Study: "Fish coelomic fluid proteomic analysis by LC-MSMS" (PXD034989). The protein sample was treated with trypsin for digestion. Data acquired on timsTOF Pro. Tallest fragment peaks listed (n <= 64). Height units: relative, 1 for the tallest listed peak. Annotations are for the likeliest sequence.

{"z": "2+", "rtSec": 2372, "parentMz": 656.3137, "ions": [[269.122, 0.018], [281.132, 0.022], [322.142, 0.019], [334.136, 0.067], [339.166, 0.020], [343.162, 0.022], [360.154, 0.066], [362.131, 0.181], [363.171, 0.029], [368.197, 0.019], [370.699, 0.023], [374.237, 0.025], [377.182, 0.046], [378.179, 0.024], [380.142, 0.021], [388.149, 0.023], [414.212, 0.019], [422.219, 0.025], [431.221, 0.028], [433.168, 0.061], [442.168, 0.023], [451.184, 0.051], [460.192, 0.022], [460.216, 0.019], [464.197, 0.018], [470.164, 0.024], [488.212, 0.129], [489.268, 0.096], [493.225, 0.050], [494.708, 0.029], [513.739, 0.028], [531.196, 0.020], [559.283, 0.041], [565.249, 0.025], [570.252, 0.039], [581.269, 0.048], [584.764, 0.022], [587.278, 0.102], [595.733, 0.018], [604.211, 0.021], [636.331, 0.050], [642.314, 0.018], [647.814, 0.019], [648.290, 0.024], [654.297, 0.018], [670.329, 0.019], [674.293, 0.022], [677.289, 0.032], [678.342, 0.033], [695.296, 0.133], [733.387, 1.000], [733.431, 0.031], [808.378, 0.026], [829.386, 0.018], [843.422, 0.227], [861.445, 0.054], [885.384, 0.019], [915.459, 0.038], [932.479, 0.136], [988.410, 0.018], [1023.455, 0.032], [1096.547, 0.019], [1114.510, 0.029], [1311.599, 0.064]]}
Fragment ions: [(374.237, "y3"), (489.268, "y4"), (636.331, "y5"), (733.387, "y6"), (861.445, "y7"), (431.221, "y7++"), (932.479, "y8"), (380.142, "b3"), (451.184, "b4"), (843.422, "y7-H2O"), (422.219, "y7-H2O++"), (915.459, "y8-NH3"), (362.131, "b3-H2O"), (433.168, "b4-H2O"), (343.162, "int. DQV"), (360.154, "int. PFD"), (460.216, "int. YAQP"), (488.212, "int. QPFD"), (587.278, "int. PFDQV")]
Shortlist:
#1 ESYAQPFDQVK (0.99)
Modifications: none | Formula: C59H86N14O20 | Share of listed intensity explained: 64% | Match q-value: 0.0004 | Neutral mass: 1310.613 Da | Order taken from the database: E1-Y3, Q9-K11